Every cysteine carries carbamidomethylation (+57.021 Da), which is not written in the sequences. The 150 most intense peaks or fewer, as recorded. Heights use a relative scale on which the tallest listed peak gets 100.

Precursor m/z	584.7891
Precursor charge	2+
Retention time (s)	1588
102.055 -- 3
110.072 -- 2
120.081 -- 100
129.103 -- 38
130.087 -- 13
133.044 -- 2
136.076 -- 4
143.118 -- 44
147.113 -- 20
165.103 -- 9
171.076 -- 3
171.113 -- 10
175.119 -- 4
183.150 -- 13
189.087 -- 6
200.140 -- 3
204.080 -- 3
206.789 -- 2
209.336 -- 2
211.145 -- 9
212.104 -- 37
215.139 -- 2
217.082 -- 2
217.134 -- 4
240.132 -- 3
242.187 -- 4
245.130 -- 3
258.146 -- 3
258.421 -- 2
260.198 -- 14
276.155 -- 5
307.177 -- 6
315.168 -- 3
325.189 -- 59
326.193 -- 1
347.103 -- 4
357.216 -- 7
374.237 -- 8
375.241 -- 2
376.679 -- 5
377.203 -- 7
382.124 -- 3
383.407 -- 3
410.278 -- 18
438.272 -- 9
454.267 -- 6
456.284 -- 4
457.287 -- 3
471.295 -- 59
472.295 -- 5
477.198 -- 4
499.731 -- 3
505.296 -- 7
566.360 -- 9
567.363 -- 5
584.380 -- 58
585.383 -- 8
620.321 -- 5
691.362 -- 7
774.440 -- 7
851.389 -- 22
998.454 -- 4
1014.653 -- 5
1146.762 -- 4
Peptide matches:
#1 GLFCADKTEK (99%)
Modified residues: only the fixed ones; Chemical formula: C50H81N13O17S; Theoretical neutral mass: 1167.5594 Da; Mass error: +3.6 ppm; Matched intensity: 41%; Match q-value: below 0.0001; Protein match: Kinase, PfkB family (FUT82_06480, A0A0B7GQD2); Residues: 285-294
Assigned peaks: [(102.06, "immonium E"), (120.08, "immonium F"), (129.10, "y1-H2O"), (130.09, "y1-NH3"), (133.04, "immonium C(cam)"), (143.12, "a2"), (147.11, "y1"), (171.11, "b2"), (258.15, "y2-H2O"), (276.16, "y2"), (347.10, "CAD internal"), (377.20, "y3"), (499.73, "y8^2"), (505.30, "y4"), (620.32, "y5"), (691.36, "y6"), (851.39, "y7"), (998.45, "y8")]

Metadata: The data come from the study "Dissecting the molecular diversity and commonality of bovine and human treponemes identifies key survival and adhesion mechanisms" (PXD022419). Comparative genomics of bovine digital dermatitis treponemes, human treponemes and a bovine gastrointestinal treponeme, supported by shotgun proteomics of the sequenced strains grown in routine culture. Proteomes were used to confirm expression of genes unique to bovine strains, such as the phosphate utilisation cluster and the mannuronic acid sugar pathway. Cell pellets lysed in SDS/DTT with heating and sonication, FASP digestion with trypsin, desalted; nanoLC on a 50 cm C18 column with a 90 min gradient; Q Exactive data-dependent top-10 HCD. Sample conditions: material: cell pellet. Proteolysis: trypsin. Recorded on Q Exactive.